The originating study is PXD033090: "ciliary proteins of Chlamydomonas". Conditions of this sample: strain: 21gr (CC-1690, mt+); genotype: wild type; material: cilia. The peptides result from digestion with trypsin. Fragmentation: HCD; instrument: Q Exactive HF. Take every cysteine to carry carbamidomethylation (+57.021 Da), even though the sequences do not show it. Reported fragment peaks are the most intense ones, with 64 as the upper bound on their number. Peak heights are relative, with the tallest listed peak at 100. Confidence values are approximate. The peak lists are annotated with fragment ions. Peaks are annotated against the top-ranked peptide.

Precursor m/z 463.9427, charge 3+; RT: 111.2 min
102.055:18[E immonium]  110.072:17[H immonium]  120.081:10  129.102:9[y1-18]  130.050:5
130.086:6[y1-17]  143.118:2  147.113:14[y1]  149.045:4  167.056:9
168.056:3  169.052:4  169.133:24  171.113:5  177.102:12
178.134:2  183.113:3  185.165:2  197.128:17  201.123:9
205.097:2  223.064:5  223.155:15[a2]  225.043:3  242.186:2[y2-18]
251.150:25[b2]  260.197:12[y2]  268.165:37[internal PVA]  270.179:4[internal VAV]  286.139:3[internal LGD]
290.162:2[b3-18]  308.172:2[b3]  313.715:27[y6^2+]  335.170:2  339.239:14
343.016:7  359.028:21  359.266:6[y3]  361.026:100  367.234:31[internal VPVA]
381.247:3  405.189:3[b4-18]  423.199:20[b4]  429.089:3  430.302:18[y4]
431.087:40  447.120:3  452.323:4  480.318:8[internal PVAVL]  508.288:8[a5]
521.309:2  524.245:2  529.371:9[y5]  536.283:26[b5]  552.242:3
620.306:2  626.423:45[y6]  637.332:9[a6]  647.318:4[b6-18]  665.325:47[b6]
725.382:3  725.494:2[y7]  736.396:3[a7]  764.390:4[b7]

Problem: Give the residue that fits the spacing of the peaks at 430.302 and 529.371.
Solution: Gap 99.069: valine (V), residue mass 99.068.

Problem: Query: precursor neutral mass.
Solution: Applying (m/z − 1.00728) × 3 yields 1388.806 Da.

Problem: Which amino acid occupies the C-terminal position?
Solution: Lysine, symbol K.

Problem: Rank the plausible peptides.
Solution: HLGDLEVPVAVLK
Estimated confidence: very strong

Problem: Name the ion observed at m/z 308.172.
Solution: At m/z 308.172 the ion is b3, which denotes the first 3 residues (HLG), charge 1+.